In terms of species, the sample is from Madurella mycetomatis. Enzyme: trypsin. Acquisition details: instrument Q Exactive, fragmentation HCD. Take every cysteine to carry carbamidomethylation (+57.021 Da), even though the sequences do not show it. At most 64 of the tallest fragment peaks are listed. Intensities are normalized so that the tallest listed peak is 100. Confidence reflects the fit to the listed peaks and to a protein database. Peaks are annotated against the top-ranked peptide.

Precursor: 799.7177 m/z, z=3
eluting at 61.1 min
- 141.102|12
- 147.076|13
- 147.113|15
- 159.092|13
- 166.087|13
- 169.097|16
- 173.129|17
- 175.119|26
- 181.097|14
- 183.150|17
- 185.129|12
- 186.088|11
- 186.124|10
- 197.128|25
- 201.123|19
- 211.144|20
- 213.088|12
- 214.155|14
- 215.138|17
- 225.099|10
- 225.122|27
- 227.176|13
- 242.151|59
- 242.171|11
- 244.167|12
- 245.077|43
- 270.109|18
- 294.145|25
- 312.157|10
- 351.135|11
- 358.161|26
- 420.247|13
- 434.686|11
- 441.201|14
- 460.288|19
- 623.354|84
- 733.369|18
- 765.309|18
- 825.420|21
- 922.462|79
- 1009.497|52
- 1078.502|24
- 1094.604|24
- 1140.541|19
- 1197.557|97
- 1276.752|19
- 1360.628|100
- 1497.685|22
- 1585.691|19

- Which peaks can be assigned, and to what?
  y(1) 175.119, y(4) 460.288, y(5) 623.354, y(7) 825.420, y(8) 922.462, y(9) 1009.497, y(10) 1140.541, y(11) 1197.557, y(12) 1360.628, y(13) 1497.685, y(19)^2 1078.502, b(2) 242.151, b(2)-17 225.122, a(2) 214.155, int. AI 185.129, int. LT-18 197.128, int. LT 215.138, int. SH 225.099, int. DE 245.077, int. IDE 358.161

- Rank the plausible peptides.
  IQIDELTSHYGMSPSDYTAIR - very high, 99%

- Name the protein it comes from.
  4-amino-5-hydroxymethyl-2-methylpyrimidine phosphate synthase (MMYC01_207817, A0A175VWK1), residues 120 to 140.